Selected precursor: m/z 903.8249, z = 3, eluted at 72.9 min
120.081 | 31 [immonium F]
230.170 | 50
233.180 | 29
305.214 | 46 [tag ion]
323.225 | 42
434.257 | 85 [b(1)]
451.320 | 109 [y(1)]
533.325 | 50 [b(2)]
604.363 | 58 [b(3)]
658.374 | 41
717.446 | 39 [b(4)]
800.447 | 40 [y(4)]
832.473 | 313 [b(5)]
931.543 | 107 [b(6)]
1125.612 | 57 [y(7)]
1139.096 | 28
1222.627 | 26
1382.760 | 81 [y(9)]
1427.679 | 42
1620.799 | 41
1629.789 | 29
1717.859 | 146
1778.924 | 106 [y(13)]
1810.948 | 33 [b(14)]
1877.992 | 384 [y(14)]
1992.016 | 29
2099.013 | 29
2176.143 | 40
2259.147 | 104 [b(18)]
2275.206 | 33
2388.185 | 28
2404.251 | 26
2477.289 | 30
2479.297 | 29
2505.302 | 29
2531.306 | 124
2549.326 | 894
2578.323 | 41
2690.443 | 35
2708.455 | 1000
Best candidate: [+304.2071]-EVALDVPSPDRTPEVSFDK[+304.2071]
Confidence: high
Mods: a TMTpro tag on the N-terminus and a TMTpro tag on K19
Chemical formula: C108[13C]14H195N25[15N]4O39
Calculated monoisotopic mass: 2708.4518 Da
Backbone bonds with an ion: 11 of 18
Protein match: Complex I intermediate-associated protein 30, mitochondrial (Ndufaf1, A6HPG9)
Protein's organism: Rattus norvegicus
Stretches of unproven order: P7-D10, R11-T12, P13-E14, S16-D18

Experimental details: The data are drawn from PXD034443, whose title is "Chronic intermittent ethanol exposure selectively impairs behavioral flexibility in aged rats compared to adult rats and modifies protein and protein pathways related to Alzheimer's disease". Organism of origin: Rattus norvegicus. Sample details: material: hippocampus; time: aged (70 weeks old at start); tmt mix: ethanol gavage and water gavage rats; fraction: 19. Proteins were subjected to digestion with trypsin. Instrument used: Q Exactive HF.